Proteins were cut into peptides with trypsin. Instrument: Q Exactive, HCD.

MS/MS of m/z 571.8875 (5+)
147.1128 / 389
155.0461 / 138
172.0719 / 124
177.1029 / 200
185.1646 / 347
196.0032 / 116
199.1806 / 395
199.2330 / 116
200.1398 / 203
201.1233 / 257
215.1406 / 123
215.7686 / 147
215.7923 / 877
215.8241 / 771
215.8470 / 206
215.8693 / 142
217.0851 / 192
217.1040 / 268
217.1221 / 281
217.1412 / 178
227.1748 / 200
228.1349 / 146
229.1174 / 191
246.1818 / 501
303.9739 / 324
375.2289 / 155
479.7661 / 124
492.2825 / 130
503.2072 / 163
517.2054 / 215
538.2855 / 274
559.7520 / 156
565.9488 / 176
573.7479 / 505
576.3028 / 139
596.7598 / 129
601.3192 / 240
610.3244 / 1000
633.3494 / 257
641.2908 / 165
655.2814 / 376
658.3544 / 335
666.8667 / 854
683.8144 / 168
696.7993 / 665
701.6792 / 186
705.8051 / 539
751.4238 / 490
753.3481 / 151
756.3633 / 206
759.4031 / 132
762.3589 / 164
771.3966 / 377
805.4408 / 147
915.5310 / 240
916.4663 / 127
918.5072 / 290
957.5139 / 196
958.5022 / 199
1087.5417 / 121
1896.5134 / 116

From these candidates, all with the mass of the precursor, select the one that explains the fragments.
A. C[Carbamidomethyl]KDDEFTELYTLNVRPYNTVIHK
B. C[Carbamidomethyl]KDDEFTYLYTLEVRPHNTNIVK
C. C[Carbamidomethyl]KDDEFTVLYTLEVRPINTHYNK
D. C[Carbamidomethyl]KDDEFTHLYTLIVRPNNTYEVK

Option: D; peptide: C[Carbamidomethyl]KDDEFTHLYTLIVRPNNTYEVK.

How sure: 0.99
Peak assignments: y1 = 147.1128 | y2 = 246.1818 | y3 = 375.2289 | b8++ = 517.2054 | y4 = 538.2855 | b9++ = 573.7479 | y10-H2O++ = 601.3192 | y10++ = 610.3244 | b10++ = 655.2814 | y11-NH3++ = 658.3544 | y11++ = 666.8667 | b11-H2O++ = 696.7993 | b17+++ = 701.6792 | b11++ = 705.8051 | b12-H2O++ = 753.3481